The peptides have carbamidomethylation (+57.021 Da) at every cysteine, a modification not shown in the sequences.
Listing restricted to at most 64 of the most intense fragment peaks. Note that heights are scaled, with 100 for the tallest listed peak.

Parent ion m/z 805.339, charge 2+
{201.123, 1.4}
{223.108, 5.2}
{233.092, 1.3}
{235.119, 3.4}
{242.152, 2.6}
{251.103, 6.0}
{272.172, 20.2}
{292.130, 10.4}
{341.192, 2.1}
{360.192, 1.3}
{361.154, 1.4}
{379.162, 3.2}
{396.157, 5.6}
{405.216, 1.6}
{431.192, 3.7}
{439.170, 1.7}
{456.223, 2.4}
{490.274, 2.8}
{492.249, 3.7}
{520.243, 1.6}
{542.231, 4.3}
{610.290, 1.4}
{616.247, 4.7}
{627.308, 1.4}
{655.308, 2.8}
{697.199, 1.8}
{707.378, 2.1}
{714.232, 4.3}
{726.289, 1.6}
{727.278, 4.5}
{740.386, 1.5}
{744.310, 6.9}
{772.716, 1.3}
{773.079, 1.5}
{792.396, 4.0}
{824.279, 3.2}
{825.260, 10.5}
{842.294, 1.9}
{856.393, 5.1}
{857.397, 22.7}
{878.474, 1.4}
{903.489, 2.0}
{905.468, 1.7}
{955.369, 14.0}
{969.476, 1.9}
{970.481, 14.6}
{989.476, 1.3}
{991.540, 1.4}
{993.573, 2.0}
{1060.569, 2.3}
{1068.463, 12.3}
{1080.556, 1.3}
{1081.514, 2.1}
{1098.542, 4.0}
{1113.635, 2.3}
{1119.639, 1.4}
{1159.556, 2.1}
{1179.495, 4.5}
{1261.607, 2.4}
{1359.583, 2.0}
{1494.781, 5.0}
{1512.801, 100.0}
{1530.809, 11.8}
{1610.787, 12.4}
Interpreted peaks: 223.108 -> a2; 233.092 -> b2-H2O; 242.152 -> internal QL; 251.103 -> b2; 272.172 -> y2; 292.130 -> internal YQ; 341.192 -> y3-H3PO4; 361.154 -> internal SYQ-H2O; 379.162 -> internal SYQ; 396.157 -> b3-H2O; 405.216 -> internal YQL; 439.170 -> y3; 456.223 -> y4-H3PO4; 492.249 -> internal SYQL; 542.231 -> b4; 616.247 -> y5-H3PO4; 655.308 -> b5; 697.199 -> y5-NH3; 714.232 -> y5; 744.310 -> y6-H3PO4; 824.279 -> y6-H2O; 825.260 -> y6-NH3; 842.294 -> y6; 857.397 -> y7-H3PO4; 955.369 -> y7; 970.481 -> y8-H3PO4; 1068.463 -> y8; 1098.542 -> y9-H3PO4; 1179.495 -> y9-NH3; 1261.607 -> y10-H3PO4; 1359.583 -> y10
Top hit: YSYQLLQCDS(ph)PR
P(correct): 99%
Other candidates: -
PTMs: phosphorylation on S10 | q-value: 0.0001 | Protein match: Histone-lysine N-methyltransferase SETD5 (SETD5, Q9C0A6) | Protein positions: 1237-1248 | Precursor neutral mass: 1608.663 Da | Order taken from the database: Y1-S2, Y3-Q4, C8-D9, P11-R12

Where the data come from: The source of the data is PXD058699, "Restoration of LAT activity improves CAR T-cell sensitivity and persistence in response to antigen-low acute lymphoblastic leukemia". Organism of origin: Homo sapiens. The sample was digested using trypsin. The data come from Q Exactive HF-X. Fragments with a clear isotope pattern were recalculated as singly charged ions.